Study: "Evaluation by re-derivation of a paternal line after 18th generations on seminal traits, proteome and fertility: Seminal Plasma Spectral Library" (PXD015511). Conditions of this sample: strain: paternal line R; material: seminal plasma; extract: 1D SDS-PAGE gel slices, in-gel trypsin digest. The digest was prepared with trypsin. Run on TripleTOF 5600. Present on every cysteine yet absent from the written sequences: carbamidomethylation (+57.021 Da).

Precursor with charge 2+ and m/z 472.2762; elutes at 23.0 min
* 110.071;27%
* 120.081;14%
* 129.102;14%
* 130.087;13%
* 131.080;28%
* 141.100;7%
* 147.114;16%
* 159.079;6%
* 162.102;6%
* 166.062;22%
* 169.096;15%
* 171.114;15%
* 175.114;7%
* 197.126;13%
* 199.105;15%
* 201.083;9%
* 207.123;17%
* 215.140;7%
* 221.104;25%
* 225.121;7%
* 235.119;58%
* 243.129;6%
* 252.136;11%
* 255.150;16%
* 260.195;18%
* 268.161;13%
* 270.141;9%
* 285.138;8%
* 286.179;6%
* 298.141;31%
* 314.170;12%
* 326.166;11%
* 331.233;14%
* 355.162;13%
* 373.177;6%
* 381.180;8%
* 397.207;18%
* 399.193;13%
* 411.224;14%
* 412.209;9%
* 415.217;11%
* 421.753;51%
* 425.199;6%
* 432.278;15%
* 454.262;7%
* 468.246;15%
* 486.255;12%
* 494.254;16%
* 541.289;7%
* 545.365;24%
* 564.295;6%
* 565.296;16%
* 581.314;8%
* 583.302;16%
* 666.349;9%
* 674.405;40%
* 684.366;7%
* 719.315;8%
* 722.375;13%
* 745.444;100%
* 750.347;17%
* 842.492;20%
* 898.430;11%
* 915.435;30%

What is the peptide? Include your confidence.
1) TPAELTAIK - secure, 99%

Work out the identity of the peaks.
y1-H2O 129.10
y1-NH3 130.09
y1 147.11
a2 171.11
b2 199.11
b3-H2O 252.14
y2 260.20
b3 270.14
int(PAE) 298.14
int(AEL) 314.17
y3 331.23
b4-H2O 381.18
b4 399.19
int(PAEL) 411.22
int(AELT) 415.22
y8 2+ 421.75
y4 432.28
b5-H2O 494.25
y5 545.37
int(PAELTA) 583.30
b7-H2O 666.35
y6 674.41
b7 684.37
y7 745.44
y8 842.49

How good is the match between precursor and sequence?
Error -0.8 ppm vs. calculated m/z 472.2766.

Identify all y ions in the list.
y1, y2, y3, y4, y5, y6, y7 and y8.